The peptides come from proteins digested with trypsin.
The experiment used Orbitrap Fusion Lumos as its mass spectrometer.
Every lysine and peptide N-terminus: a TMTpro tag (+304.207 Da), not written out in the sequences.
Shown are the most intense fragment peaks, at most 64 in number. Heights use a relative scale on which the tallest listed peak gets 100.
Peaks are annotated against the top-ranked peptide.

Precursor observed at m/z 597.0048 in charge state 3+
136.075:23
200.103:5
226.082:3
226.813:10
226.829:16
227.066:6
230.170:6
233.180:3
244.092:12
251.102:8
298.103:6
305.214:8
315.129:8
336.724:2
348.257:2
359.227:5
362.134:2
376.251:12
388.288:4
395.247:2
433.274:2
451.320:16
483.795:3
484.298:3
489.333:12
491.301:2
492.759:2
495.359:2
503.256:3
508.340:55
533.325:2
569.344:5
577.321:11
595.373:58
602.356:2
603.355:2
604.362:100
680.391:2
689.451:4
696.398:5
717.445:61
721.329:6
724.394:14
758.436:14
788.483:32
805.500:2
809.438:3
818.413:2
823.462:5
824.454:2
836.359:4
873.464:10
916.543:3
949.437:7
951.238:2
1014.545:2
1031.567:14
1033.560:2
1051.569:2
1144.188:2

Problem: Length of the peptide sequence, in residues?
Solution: The peptide is 11 residues long.

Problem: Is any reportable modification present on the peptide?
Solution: No, none to report.

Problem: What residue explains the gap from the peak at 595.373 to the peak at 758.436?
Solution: The interval measures 163.063 and matches tyrosine (Y), residue mass 163.063.

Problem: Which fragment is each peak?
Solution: imm. Y at 136.075, int AQ at 200.103, int QD at 244.092, int YS at 251.102, tag ion at 305.214, int AQD at 315.129, a(1) at 348.257, b(1) at 376.251, y(1) at 451.320, b(2) at 489.333, y(2) at 508.340, y(3) at 595.373, b(3) at 604.362, a(4) at 689.451, b(4) at 717.445, y(4) at 758.436, b(5) at 788.483, y(5) at 873.464, b(6) at 916.543, b(7)-NH3 at 1014.545, b(7) at 1031.567

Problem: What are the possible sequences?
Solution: ALDLAQDYSGK
P(correct): 99%